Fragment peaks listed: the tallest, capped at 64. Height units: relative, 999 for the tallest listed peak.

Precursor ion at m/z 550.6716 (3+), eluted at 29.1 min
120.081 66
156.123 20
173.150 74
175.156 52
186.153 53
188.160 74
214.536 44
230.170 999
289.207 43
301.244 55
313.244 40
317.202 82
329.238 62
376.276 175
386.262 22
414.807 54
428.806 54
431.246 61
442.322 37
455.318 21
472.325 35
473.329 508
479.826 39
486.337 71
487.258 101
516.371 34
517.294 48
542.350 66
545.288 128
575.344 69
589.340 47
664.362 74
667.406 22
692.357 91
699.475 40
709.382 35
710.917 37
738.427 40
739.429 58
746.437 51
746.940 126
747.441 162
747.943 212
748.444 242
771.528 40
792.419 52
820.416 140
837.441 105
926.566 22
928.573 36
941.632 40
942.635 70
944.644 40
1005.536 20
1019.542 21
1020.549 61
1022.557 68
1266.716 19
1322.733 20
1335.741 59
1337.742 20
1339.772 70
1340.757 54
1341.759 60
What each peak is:
| m/z | ion |
|---|---|
| 376.276 | y1 +K(+229.16) |
| 473.329 | y2 +P |
| 479.826 | y4^2 +QK(+229.16) |
| 667.406 | y7^2 +NNF |
| 317.202 | b1 +(+229.16)-S |
| 431.246 | b2 +N |
| 545.288 | b3 +N |
| 692.357 | b4 +F |
| 820.416 | b5 +Q |
| 589.340 | b6^2 +K(+229.16) |
| 455.318 | y2-H2O |
| 289.207 | a1 |
| 517.294 | a3 |
| 664.362 | a4 |
| 792.419 | a5 |
| 747.441 | internal NFQK(+229.16) |
| 120.081 | imm. F |
| 230.170 | cleaved tag |
Sequences that fit: {"(+229.16)-SNNFQK(+229.16)PK(+229.16)": "99%"}
PTMs: a TMT 6/10/11-plex tag on the N-terminus, a TMT 6/10/11-plex tag on K6 and a TMT 6/10/11-plex tag on K8 | Order not fixed by the main ion series: none

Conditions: Organism: Mus musculus. Recorded for this sample: material: skeletal muscle. Protease for the digest: trypsin. Instrument = Q Exactive HF.